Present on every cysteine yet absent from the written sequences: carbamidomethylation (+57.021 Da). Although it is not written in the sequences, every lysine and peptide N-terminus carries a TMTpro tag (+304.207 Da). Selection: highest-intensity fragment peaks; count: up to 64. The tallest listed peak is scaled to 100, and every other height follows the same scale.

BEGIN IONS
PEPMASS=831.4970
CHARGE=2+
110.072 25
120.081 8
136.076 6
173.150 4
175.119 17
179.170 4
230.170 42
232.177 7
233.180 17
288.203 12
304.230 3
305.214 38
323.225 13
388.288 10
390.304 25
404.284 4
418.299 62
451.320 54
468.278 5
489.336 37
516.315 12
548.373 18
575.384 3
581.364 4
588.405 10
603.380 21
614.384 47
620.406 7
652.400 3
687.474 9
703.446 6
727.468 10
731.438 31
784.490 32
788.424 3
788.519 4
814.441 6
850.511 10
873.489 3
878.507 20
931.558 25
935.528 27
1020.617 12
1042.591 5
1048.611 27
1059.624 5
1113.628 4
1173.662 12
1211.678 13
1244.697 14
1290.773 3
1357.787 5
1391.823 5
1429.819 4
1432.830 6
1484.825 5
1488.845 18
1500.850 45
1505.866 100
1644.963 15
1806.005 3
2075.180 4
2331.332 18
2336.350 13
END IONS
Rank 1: LANQFGIYK (0.99)
Elemental formula: C66[13C]14H126N14[15N]4O19
Calculated mass: 1660.9798 Da
Mass error: -0.2 ppm
Matched intensity: 53%
Bonds covered: 8 of 8
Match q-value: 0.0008
Annotated peaks:
  451.320 y1 +K
  614.384 y2 +Y
  727.468 y3 +I
  784.490 y4 +G
  931.558 y5 +F
  1059.624 y6 +Q
  1173.662 y7 +N
  1244.697 y8 +A
  418.299 b1 +L
  489.336 b2 +A
  603.380 b3 +N
  731.438 b4 +Q
  878.507 b5 +F
  935.528 b6 +G
  1048.611 b7 +I
  1211.678 b8 +Y
  1042.591 y6-NH3
  390.304 a1
  575.384 a3
  703.446 a4
  850.511 a5
  1020.617 a7
  120.081 imm(F)
  136.076 imm(Y)
  305.214 cleaved tag

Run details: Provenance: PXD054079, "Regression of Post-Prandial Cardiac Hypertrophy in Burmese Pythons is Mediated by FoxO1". Material from Python bivittatus was analysed. The sample: material: heart ventricle tissue; mixed: pooled feeding timepoints (TMT multiplex). Proteolysis was carried out with trypsin. Spectra from Q Exactive HF-X. The software merged each recognised isotope cluster into one peak at charge 1.